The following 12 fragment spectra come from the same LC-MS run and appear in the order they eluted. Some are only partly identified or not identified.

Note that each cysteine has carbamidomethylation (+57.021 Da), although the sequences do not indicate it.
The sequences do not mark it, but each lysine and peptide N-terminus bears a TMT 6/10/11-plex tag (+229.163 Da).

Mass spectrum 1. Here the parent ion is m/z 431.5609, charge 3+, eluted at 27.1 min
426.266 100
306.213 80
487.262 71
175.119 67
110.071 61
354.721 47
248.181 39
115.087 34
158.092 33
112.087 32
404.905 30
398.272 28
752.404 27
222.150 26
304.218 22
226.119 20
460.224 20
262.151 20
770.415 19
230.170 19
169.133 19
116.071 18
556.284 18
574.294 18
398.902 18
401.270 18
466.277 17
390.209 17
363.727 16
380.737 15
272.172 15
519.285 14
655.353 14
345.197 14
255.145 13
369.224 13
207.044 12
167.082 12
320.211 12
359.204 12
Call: GRPVS(ph)PQSR (very strong, 99%)
Elemental formula: C48[13C]4H91N17[15N]O18P | Precursor mass error: +0.6 ppm | Explained intensity: 49% | From protein: Protein TANC1 (TANC1, Q9C0D5)
Assigned peaks:
immonium R-NH3 112.087
y1-NH3+ 158.092
y1+ 175.119
b2++ 222.150
internal PQ 226.119
cleaved tag 230.170
y2+ 262.151
b4++ 320.211
b5-H3PO4++ 354.721
y3+ 390.209
p-H3PO4+++ 398.902
b2-NH3+ 426.266
y4+ 487.262
y5-H3PO4+ 556.284
y6-H3PO4+ 655.353
y7-H3PO4+ 752.404

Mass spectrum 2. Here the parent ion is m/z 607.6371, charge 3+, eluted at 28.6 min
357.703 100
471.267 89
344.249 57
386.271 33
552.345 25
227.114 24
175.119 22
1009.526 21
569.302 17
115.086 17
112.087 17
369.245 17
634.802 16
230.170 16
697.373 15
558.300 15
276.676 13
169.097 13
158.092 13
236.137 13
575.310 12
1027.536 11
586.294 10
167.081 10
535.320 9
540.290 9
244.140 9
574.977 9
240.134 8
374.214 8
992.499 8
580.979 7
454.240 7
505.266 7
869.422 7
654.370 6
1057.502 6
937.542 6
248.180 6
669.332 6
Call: RPS(ph)PTSGDSRPAAGR (strong, 90%)
Elemental formula: C68[13C]4H123N25[15N]O27P | Precursor mass error: +0.1 ppm | Explained intensity: 67% | From protein: RNA exonuclease 1 homolog (REXO1, Q8N1G1)
Assigned peaks:
immonium R-NH3 112.087
y1-NH3+ 158.092
internal PA 169.097
y1+ 175.119
cleaved tag 230.170
y5++ 236.137
internal PAA 240.134
internal SR 244.140
b3-H3PO4++ 276.676
y7++ 357.703
y4+ 374.214
b1+ 386.271
y5-NH3+ 454.240
y5+ 471.267
b8-H3PO4++ 505.266
b3-H3PO4+ 552.345
p-H3PO4+++ 574.977
p-H3PO4+++ M+1 575.310
y12++ 586.294
y14-H3PO4++ 669.332
y7-NH3+ 697.373
y9-NH3+ 869.422
b8-H3PO4+ 1009.526
y11-NH3+ 1057.502

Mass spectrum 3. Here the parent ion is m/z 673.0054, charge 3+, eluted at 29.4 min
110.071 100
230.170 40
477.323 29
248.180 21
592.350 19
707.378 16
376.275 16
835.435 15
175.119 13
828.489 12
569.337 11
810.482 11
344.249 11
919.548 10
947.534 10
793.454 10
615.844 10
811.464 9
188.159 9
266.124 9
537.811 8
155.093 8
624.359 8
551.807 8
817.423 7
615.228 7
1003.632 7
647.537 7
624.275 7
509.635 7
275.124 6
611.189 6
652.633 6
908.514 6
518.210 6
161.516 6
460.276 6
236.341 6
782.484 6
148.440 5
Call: RNS(ph)LQHHQDDTK (very strong, 99%)
Elemental formula: C75[13C]8H136N25[15N]2O29P | Precursor mass error: -0.0 ppm | Explained intensity: 58% | From protein: Centrosomal protein of 128 kDa (CEP128, Q6ZU80)
Assigned peaks:
immonium H 110.071
cleaved tag 230.170
internal QH 266.124
internal HH 275.124
y1+ 376.275
y2+ 477.323
internal HHQD 518.210
b3-H3PO4+ 569.337
y3+ 592.350
y4+ 707.378
b5-H3PO4+ 810.482
y5-H2O+ 817.423
y5+ 835.435
b6-H3PO4+ 947.534

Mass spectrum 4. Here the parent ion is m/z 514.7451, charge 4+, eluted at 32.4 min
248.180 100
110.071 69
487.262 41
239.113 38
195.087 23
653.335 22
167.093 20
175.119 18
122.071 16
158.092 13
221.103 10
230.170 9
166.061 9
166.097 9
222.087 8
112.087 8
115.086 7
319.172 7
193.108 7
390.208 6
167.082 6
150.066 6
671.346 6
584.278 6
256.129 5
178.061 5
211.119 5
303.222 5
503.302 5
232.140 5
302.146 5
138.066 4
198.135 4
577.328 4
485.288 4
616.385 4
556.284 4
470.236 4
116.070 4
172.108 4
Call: T(ph)HTTALAGRS(ph)PSPASGR (weak, 55%); else T(ph)HT(ph)TALAGRSPSPASGR (very weak, 10%); else T(ph)HTT(ph)ALAGRSPSPASGR (very weak, 5%); else THT(ph)TALAGRS(ph)PSPASGR (very weak, 5%); else something else (very weak, 25%)
Positional isomers that this scan does not fully resolve.
Assigned peaks for the leading candidate:
immonium H 110.071
immonium R-NH3 112.087
y1-NH3+ 158.092
y1+ 175.119
cleaved tag 230.170
y2+ 232.140
internal SPA 256.129
y3-NH3+ 302.146
y3+ 319.172
y4+ 390.208
y5-NH3+ 470.236
y5+ 487.262
y6-H2O+ 556.284
y7-H2O+ 653.335
y7+ 671.346

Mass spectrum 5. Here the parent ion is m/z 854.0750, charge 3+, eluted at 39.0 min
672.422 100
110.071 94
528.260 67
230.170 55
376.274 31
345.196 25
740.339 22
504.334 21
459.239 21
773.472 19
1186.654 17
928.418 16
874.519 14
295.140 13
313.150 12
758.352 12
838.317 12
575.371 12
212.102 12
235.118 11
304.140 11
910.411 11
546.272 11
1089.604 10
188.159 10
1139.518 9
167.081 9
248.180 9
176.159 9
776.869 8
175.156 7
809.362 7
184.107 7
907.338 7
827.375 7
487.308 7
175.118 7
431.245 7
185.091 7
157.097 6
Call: DNS(ph)PDSTPNHPSQTTPAQK (strong, 90%)
Elemental formula: C98[13C]8H169N28[15N]2O41P | Precursor mass error: +0.9 ppm | Explained intensity: 87% | From protein: Ankyrin repeat domain-containing protein 12 (ANKRD12, Q6UB98)
Assigned peaks:
immonium H 110.071
internal PS-CO 157.097
internal PS-H2O 167.081
internal PN-CO 184.107
internal PS 185.091
internal PN 212.102
cleaved tag 230.170
internal HP 235.118
internal TPN-H2O 295.140
internal TPN 313.150
b1+ 345.196
y1+ 376.274
a2+ 431.245
b2+ 459.239
y2-NH3+ 487.308
y2+ 504.334
b3-H3PO4+ 528.260
y3+ 575.371
y4+ 672.422
b5-H3PO4+ 740.339
y5+ 773.472
b6-H3PO4+ 827.375
b5+ 838.317
y6+ 874.519
b6-H2O+ 907.338
b7-H3PO4+ 928.418
y8+ 1089.604
b9-H3PO4+ 1139.518
y9+ 1186.654

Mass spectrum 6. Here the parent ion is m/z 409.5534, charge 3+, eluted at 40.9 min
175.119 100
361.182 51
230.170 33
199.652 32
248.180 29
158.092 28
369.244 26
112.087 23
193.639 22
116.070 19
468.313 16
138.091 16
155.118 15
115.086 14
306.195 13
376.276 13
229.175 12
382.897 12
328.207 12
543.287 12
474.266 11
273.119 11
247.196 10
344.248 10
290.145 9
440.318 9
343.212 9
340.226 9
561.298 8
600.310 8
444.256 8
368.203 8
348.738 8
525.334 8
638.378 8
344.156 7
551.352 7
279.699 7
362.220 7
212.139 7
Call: RVT(ph)SIADR (moderate, 70%); else RVTS(ph)IADR (very weak, 30%)
Positional isomers that this scan does not fully resolve.
Assigned peaks for the leading candidate:
immonium R-NH3 112.087
y1-NH3+ 158.092
y1+ 175.119
b1++ 193.639
cleaved tag 230.170
y2-NH3+ 273.119
y2+ 290.145
b4-H3PO4++ 328.207
y3-NH3+ 344.156
y3+ 361.182
b2-NH3+ 468.313
y4+ 474.266
y5-H2O+ 543.287
y5+ 561.298

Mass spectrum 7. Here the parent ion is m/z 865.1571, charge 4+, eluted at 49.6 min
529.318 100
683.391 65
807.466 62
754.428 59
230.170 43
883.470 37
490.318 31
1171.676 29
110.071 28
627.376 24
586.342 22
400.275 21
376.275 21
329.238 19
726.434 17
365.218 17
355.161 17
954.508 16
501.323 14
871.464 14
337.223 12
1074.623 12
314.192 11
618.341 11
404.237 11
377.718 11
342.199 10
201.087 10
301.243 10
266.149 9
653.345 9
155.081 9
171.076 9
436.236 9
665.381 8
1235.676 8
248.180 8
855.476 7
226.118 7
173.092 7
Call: VAEPGAEATS(ph)STGEESGSEHPPAVPM(ox)HNK (very weak, 20%); else VAEPGAEATSSTGEES(ph)GSEHPPAVPM(ox)HNK (very weak, 20%); else VAEPGAEATSS(ph)TGEESGSEHPPAVPM(ox)HNK (very weak, 15%); else VAEPGAEATSSTGEESGS(ph)EHPPAVPM(ox)HNK (very weak, 15%); else something else (very weak, 30%)
Positional isomers that this scan does not fully resolve.
Assigned peaks for the leading candidate:
immonium H 110.071
internal PG 155.081
internal AT 173.092
internal AE 201.087
internal PGA 226.118
cleaved tag 230.170
internal PPA 266.149
a1+ 301.243
y3++ 314.192
b1+ 329.238
internal AEPG 355.161
internal PPAV 365.218
y1+ 376.275
b2+ 400.275
y5-CH4SO++ 404.237
y5++ 436.236
y2+ 490.318
a3+ 501.323
b3+ 529.318
y9-CH4SO++ 586.342
y9++ 618.341
y3+ 627.376
b5-H2O+ 665.381
b5+ 683.391
a6+ 726.434
b6+ 754.428
y5-CH4SO+ 807.466
a7+ 855.476
y5+ 871.464
b7+ 883.470
b8+ 954.508
y8-CH4SO+ 1074.623
y9-CH4SO+ 1171.676
y9+ 1235.676

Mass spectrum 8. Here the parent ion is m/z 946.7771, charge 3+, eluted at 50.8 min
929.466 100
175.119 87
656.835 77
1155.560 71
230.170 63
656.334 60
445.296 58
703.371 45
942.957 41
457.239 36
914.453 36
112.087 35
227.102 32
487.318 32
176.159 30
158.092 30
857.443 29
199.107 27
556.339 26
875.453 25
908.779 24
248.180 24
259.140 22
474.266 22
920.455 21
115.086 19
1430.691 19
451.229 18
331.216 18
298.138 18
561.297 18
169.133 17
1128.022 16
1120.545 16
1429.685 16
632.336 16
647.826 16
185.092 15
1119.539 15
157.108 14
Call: TRSWDS(ph)SSPVDRPEPEAASPTTR (very weak, 35%); else TRSWDSSS(ph)PVDRPEPEAASPTTR (very weak, 25%); else TRSWDSS(ph)SPVDRPEPEAASPTTR (very weak, 20%); else TRS(ph)WDSSSPVDRPEPEAASPTTR (very weak, 10%)
Positional isomers that this scan does not fully resolve.
From protein: Zinc finger C3HC-type protein 1 (ZC3HC1, Q86WB0)
Assigned peaks for the leading candidate:
immonium R-NH3 112.087
y1-H2O+ 157.108
y1-NH3+ 158.092
y1+ 175.119
internal SP 185.092
internal PT 199.107
internal PE 227.102
cleaved tag 230.170
y2-NH3+ 259.140
internal PEA 298.138
b1+ 331.216
y4-NH3+ 457.239
y4+ 474.266
b2+ 487.318
b3-H2O+ 556.339
y5+ 561.297
y6+ 632.336
y12-NH3++ 647.826
y12++ 656.334
y12++ M+1 656.835
y7+ 703.371
b5-H2O+ 857.443
b5+ 875.453
y9+ 929.466
y11+ 1155.560
b11-H3PO4+ 1429.685
b11-H3PO4+ M+1 1430.691

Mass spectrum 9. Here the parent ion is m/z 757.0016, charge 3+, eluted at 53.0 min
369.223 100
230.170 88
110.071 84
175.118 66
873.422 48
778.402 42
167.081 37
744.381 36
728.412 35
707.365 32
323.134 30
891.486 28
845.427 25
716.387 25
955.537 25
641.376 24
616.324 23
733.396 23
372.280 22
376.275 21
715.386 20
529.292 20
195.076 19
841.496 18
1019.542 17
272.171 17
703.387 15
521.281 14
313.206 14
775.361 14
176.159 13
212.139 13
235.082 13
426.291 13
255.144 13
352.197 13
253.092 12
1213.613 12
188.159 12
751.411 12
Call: M(ox)ITNSLNHDS(ph)PPST(ph)PPR (weak, 40%); else M(ox)IT(ph)NSLNHDS(ph)PPSTPPR (very weak, 20%); else M(ox)ITNSLNHDS(ph)PPS(ph)TPPR (very weak, 15%); else M(ox)ITNS(ph)LNHDS(ph)PPSTPPR (very weak, 15%); else something else (very weak, 10%)
Positional isomers that this scan does not fully resolve.
From protein: Uncharacterized protein C19orf47 (C19orf47, Q8N9M1)
Assigned peaks for the leading candidate:
immonium H 110.071
y1+ 175.118
cleaved tag 230.170
y2-NH3+ 255.144
y2+ 272.171
y3-NH3+ 352.197
y3+ 369.223
b2-CH4SO+ 426.291
b5-CH4SO+ 728.412
y7-H3PO4+ 733.396
b6-CH4SO+ 841.496
b7-CH4SO+ 955.537
b7+ 1019.542

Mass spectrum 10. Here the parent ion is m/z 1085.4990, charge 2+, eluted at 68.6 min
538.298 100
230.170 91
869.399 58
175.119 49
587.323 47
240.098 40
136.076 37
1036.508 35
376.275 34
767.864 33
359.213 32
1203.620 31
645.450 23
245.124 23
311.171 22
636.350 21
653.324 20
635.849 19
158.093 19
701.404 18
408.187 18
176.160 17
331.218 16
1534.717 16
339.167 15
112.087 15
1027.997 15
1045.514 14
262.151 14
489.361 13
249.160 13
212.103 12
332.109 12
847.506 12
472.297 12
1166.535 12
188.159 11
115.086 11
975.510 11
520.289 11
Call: ELDRYS(ph)LDSEDLYSR (very strong, 99%)
Elemental formula: C87[13C]4H142N22[15N]O36P | Precursor mass error: +0.2 ppm | Explained intensity: 70% | From protein: SH3 and multiple ankyrin repeat domains protein 2 (SHANK2, Q9UPX8)
Assigned peaks:
immonium R-NH3 112.087
immonium Y 136.076
y1-NH3+ 158.093
y1+ 175.119
cleaved tag 230.170
y2-NH3+ 245.124
y2+ 262.151
a1+ 331.218
internal DSE 332.109
b1+ 359.213
y3-NH3+ 408.187
b2+ 472.297
y4-H2O+ 520.289
y4+ 538.298
b3+ 587.323
y5+ 653.324
b11-H3PO4++ 767.864
y7+ 869.399
b6-H3PO4+ 975.510
p-H3PO4++ 1036.508
y10-H3PO4+ 1166.535
b8-H3PO4+ 1203.620
b11-H3PO4+ 1534.717

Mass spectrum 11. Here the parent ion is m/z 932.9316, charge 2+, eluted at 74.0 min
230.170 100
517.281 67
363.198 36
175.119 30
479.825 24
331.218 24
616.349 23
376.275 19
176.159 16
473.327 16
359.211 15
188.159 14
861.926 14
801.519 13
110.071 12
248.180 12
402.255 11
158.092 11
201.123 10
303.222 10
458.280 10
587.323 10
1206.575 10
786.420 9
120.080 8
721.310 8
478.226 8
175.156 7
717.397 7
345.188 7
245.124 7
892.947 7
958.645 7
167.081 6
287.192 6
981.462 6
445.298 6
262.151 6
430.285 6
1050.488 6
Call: TADVTS(ph)LFGGEDTSR (very strong, 99%)
Elemental formula: C72[13C]4H123N19[15N]O32P | Precursor mass error: +1.7 ppm | Explained intensity: 63% | From protein: Phosphatidylinositol 4-phosphate 3-kinase C2 domain-containing subunit alpha (PIK3C2A, O00443)
Assigned peaks:
immonium F 120.080
y1-NH3+ 158.092
y1+ 175.119
internal VT 201.123
cleaved tag 230.170
y2-NH3+ 245.124
y2+ 262.151
a1+ 303.222
b1+ 331.218
y3-H2O+ 345.188
y3+ 363.198
b2+ 402.255
y4+ 478.226
b3+ 517.281
b4+ 616.349
b5+ 717.397
y7+ 721.310
b6-H3PO4+ 786.420
y9+ 981.462
y10-H3PO4+ 1050.488

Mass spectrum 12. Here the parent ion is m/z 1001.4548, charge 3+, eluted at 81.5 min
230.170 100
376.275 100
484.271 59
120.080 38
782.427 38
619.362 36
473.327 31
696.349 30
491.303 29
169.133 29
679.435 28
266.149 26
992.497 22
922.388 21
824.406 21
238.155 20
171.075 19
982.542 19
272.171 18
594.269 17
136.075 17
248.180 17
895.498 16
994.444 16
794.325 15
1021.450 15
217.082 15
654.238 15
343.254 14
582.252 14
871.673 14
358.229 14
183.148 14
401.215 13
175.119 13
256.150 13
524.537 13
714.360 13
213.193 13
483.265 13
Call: QGS(ph)PDQVS(ph)PVSEMTSTSLYQDK (strong, 95%)
Elemental formula: C115[13C]8H200N28[15N]2O50P2S | Precursor mass error: -0.3 ppm | Explained intensity: 58% | From protein: Microtubule-associated protein 1B (MAP1B, P46821)
Assigned peaks:
immonium Y 136.075
internal SE 217.082
cleaved tag 230.170
b1+ 358.229
y1+ 376.275
y6-NH3++ 483.265
b3-H3PO4+ 484.271
y2+ 491.303
b3+ 582.252
y3+ 619.362
b5-H3PO4+ 696.349
y4+ 782.427
b5+ 794.325
b6-H3PO4+ 824.406
y5+ 895.498
b6+ 922.388
y6+ 982.542
b7+ 1021.450

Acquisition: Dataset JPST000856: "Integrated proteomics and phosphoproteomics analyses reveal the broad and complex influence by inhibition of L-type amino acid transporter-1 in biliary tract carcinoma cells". Sample origin: Homo sapiens. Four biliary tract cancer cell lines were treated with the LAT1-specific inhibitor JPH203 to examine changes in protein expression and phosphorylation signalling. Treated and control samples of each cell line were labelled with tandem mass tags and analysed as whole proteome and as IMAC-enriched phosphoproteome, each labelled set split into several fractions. Recorded for this sample: strain: KKU-100; material: biliary tract cancer cells; extract: IMAC phosphopeptide enrichment. The protease here was trypsin. The measurements were made on Q Exactive.